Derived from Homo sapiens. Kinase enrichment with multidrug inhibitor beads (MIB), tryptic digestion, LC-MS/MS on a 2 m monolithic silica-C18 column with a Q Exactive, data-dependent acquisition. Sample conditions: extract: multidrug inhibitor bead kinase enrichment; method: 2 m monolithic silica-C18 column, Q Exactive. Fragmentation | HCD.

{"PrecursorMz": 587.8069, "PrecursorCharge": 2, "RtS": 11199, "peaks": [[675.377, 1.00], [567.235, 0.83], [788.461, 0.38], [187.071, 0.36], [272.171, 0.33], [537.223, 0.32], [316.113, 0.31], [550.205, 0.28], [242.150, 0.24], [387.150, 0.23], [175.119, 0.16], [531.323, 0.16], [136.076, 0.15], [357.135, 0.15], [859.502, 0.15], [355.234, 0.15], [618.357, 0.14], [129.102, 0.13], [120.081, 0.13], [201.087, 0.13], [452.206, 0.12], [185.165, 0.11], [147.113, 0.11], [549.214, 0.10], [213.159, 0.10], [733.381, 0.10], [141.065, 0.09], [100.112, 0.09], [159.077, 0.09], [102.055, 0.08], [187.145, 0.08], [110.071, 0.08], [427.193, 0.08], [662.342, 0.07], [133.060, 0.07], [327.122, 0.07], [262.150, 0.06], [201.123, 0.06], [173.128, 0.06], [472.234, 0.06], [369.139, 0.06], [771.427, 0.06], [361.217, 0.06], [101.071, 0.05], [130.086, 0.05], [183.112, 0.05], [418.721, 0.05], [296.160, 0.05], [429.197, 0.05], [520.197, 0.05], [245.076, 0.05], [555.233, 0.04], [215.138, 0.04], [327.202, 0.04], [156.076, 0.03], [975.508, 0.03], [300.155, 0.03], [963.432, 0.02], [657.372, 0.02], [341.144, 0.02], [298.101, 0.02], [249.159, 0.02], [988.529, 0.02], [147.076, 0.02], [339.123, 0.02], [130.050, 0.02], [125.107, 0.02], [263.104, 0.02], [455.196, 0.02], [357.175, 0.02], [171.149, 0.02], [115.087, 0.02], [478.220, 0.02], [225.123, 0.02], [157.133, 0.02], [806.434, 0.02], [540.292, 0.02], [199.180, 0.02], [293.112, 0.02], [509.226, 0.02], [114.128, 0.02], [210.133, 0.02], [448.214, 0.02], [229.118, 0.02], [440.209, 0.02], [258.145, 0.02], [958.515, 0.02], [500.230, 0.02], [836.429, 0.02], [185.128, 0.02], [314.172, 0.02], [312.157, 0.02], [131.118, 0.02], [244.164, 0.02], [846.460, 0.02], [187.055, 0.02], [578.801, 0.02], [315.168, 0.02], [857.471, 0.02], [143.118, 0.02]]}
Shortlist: {"ADEALGSGLVSR": "99%"}
Elemental formula: C48H83N15O19
Calculated monoisotopic mass: 1173.5990 Da
Cleavages seen: 9 of 11
Protein: Delta(3,5)-Delta(2,4)-dienoyl-CoA isomerase, mitochondrial (ECH1, Q13011)
Protein's organism: Homo sapiens
Observed mass: 1173.599 Da
Identified fragments: imm. E (102.055); a2 (159.077); y1 (175.119); b2 (187.071); internal ALG (242.150); internal LGS (258.145); y2 (262.150); internal EAL-H2O (296.160); b3-H2O (298.101); internal EAL (314.172); internal LGSG (315.168); b3 (316.113); y3 (361.217); b4-H2O (369.139); b4 (387.150); internal DEAL (429.197); b5 (500.230); y5 (531.323); precursor-H2O^2 (578.801); y6 (618.357); y7-H2O (657.372); y7 (675.377); y8-NH3 (771.427); y8 (788.461); y9 (859.502)